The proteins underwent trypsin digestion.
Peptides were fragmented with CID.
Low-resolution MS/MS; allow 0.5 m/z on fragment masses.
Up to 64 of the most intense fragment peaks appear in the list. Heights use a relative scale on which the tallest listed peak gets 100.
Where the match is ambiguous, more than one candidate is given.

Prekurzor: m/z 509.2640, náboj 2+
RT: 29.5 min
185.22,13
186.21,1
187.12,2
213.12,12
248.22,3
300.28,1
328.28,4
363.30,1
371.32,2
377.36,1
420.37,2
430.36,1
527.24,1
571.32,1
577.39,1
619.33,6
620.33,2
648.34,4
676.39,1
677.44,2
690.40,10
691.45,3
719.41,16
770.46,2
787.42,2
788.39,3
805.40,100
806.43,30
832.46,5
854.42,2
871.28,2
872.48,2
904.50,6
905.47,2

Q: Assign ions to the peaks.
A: 248.22 y2 | 619.33 y5 | 690.40 y6 | 805.40 y7 | 904.50 y8 | 213.12 b2 | 328.28 b3 | 770.46 b7 | 788.39 y7-NH3 | 185.22 a2 | 300.28 a3 | 620.33 y5 iso1 | 691.45 y6 iso1 | 806.43 y7 iso1 | 905.47 y8 iso1

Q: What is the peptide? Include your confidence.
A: IVDAQNETK (prob. 99%)